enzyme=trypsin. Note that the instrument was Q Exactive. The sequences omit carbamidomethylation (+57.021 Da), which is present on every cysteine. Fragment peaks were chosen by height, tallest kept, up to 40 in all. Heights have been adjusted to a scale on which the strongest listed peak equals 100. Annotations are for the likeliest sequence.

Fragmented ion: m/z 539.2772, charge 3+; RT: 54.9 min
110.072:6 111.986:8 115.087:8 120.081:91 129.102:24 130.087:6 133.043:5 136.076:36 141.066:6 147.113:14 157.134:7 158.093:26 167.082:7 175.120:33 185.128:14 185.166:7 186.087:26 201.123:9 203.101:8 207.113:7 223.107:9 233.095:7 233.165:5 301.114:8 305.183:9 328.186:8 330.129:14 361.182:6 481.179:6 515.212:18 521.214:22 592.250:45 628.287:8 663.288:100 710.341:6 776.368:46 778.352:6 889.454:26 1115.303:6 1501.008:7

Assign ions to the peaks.
Imm-C(cam) = 133.04, int(IA-CO) = 157.13, a2 = 158.09, y1 = 175.12, int(IA) = 185.13, b2 = 186.09, b3 = 301.11, int(VDI) = 328.19, int(DVD) = 330.13, y3 = 361.18, b5 = 515.21, y4 = 521.21, y5 = 592.25, b6 = 628.29, y6 = 663.29, b7-NH3 = 710.34, y7 = 776.37, y8 = 889.45

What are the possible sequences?
#1 NADVDIVIIAACGER: 99%

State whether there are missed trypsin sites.
Zero missed sites.

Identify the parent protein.
V-type ATP synthase alpha chain (atpA, A0A1H9J2L5, Treponema bryantii), residues 256 to 270; it is shared, with other genes numbering 1.

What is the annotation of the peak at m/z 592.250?
Peak at m/z 592.250, assigned y5: the last 5 residues (ACGER), charge 1+.

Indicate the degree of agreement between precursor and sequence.
Theoretical m/z = 539.2751, thus error = +3.8 ppm.